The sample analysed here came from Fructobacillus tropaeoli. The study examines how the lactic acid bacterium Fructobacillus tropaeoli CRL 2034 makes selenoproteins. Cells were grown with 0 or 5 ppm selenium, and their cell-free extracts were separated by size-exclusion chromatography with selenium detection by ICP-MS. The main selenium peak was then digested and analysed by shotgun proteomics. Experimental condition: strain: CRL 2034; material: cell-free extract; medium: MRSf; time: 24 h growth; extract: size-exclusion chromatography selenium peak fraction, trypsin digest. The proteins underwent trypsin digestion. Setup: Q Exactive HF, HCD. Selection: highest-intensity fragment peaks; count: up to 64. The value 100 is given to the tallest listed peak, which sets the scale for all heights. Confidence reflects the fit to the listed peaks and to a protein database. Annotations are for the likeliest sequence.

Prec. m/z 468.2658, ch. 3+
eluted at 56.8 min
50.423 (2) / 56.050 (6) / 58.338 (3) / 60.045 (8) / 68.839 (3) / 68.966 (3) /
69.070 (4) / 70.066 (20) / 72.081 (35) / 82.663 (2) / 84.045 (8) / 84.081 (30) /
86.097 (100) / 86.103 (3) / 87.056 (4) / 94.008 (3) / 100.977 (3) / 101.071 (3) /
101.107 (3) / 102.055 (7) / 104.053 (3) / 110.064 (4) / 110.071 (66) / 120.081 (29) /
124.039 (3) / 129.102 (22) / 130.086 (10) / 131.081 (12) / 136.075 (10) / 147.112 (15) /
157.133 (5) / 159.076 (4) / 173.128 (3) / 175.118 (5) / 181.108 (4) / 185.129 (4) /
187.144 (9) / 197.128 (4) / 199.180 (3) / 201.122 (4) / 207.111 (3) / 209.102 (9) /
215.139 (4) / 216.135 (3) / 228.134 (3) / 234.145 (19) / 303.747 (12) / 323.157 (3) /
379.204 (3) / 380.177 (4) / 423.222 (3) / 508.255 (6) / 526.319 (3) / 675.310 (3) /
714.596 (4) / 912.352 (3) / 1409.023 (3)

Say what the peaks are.
60.05: imm(S)
84.05: imm(E-H2O)
84.08: imm(K-NH3)
86.10: imm(L/I)
101.11: imm(K)
102.06: imm(E)
110.07: imm(H)
129.10: y1-H2O
130.09: y1-NH3
147.11: y1
157.13: int LA-CO
181.11: a2
185.13: int LA
201.12: y4-NH3^2
209.10: b2
216.14: y2-H2O
228.13: int GGI
234.15: y2
323.16: b6^2
379.20: b4
380.18: b8^2
508.26: b5

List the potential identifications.
HAGLEHGGILAISK - high

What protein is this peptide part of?
Integral membrane protein (FTRO_0120120, A0A3F3H3J0), residues 208 to 221; number of other genes with the same peptide: 1.

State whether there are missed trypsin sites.
No, none.

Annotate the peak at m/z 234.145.
m/z 234.145 is labelled y2, which refers to the last 2 residues (SK), charge 1+.

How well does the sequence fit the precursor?
Computed m/z 468.2649, giving +1.9 ppm error.